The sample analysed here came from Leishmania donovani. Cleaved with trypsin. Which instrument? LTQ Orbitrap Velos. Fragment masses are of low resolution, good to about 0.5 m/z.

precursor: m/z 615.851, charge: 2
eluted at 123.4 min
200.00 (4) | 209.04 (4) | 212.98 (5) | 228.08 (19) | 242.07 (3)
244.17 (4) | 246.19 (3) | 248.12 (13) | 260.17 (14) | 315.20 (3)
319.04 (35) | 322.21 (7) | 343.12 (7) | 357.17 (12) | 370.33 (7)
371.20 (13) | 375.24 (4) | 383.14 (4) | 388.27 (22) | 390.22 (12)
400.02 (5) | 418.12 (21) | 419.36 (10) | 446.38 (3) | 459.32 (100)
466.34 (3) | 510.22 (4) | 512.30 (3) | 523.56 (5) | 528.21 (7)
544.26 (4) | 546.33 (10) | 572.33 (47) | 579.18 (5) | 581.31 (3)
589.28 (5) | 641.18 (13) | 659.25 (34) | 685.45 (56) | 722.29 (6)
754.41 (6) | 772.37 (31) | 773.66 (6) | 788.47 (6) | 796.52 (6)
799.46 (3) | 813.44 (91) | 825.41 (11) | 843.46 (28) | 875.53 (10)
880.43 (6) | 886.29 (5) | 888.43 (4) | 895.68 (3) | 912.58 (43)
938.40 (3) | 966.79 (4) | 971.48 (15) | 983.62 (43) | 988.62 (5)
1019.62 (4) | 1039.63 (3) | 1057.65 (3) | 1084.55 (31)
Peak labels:
- 242.07: y2-H2O
- 248.12: b2
- 260.17: y2
- 319.04: b3
- 371.20: y3-NH3
- 388.27: y3
- 390.22: a4
- 418.12: b4
- 459.32: y4
- 528.21: b5-H2O
- 546.33: b5
- 572.33: y5
- 641.18: b6-H2O
- 659.25: b6
- 685.45: y6
- 754.41: b7-H2O
- 772.37: b7
- 796.52: y7-NH3
- 813.44: y7
- 825.41: b8-H2O
- 843.46: b8
- 912.58: y8
- 971.48: b9
- 983.62: y9
- 1084.55: b10
Ranking:
#1 SC(+57.02)AVQLIAQIK: 0.99
Modified residues: carbamidomethylation on C2 | Calculated mass: 1229.6802 Da | Backbone bonds with an ion: 9 of 10 | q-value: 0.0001 | Taxon: Leishmania donovani | Order not shown by the fragments: S1-C2